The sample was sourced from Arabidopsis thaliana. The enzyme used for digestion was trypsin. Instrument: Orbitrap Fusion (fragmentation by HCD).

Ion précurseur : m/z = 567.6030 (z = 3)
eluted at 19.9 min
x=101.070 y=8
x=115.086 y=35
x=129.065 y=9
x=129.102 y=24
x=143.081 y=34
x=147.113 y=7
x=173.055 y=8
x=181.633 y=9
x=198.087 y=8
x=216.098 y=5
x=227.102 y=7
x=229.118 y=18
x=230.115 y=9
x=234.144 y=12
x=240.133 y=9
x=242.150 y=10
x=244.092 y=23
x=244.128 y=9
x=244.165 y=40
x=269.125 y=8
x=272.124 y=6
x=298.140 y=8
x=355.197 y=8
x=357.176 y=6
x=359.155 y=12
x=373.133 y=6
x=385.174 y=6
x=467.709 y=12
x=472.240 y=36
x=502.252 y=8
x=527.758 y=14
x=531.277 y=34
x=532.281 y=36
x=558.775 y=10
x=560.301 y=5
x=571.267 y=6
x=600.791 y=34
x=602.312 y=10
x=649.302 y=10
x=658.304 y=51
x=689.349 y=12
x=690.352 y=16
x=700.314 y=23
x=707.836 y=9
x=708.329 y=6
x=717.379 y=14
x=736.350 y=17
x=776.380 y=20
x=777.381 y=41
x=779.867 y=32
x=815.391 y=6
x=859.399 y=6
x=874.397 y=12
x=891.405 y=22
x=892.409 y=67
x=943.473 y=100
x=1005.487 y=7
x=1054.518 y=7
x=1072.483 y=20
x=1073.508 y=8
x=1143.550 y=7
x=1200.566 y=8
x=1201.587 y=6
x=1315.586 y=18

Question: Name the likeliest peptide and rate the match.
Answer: AASGVDGAEPESKEEPK
Estimated probability: 0.99
Lower-ranked matches: nothing close

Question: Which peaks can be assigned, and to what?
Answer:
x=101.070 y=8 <internal-GA-CO>
x=115.086 y=35 <a2>
x=129.065 y=9 <internal-GA>
x=129.102 y=24 <y1-H2O>
x=143.081 y=34 <b2>
x=147.113 y=7 <y1>
x=173.055 y=8 <internal-DG>
x=181.633 y=9 <?>
x=198.087 y=8 <internal-ASG-H2O>
x=216.098 y=5 <internal-ASG>
x=227.102 y=7 <internal-EP>
x=229.118 y=18 <?>
x=230.115 y=9 <b3>
x=234.144 y=12 <?>
x=240.133 y=9 <?>
x=242.150 y=10 <?>
x=244.092 y=23 <internal-DGA>
x=244.128 y=9 <internal-SGV>
x=244.165 y=40 <y2>
x=269.125 y=8 <b4-H2O>
x=272.124 y=6 <internal-GVD>
x=298.140 y=8 <internal-AEP>
x=355.197 y=8 <y3-H2O>
x=357.176 y=6 <?>
x=359.155 y=12 <internal-SGVD>
x=373.133 y=6 <internal-DGAE>
x=385.174 y=6 <?>
x=467.709 y=12 <?>
x=472.240 y=36 <y8 2+>
x=502.252 y=8 <y4>
x=527.758 y=14 <y9-H2O 2+>
x=531.277 y=34 <?>
x=532.281 y=36 <?>
x=558.775 y=10 <?>
x=560.301 y=5 <?>
x=571.267 y=6 <?>
x=600.791 y=34 <y11 2+>
x=602.312 y=10 <?>
x=649.302 y=10 <y12-H2O 2+>
x=658.304 y=51 <y12 2+>
x=689.349 y=12 <?>
x=690.352 y=16 <?>
x=700.314 y=23 <internal-PESKEE>
x=707.836 y=9 <y13 2+>
x=708.329 y=6 <?>
x=717.379 y=14 <y6>
x=736.350 y=17 <y14 2+>
x=776.380 y=20 <?>
x=777.381 y=41 <?>
x=779.867 y=32 <y15 2+>
x=815.391 y=6 <y16 2+>
x=859.399 y=6 <?>
x=874.397 y=12 <?>
x=891.405 y=22 <?>
x=892.409 y=67 <?>
x=943.473 y=100 <y8>
x=1005.487 y=7 <?>
x=1054.518 y=7 <y9-H2O>
x=1072.483 y=20 <?>
x=1073.508 y=8 <?>
x=1143.550 y=7 <y10>
x=1200.566 y=8 <y11>
x=1201.587 y=6 <?>
x=1315.586 y=18 <y12>

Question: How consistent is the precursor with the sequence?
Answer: Computed m/z 567.6040, giving -1.7 ppm error.

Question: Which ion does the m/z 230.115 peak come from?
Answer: m/z 230.115 is labelled b3, which refers to the first 3 residues (AAS), charge 1+.

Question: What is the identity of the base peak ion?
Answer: That peak, m/z 943.473, is y8: the last 8 residues (PESKEEPK), charge 1+.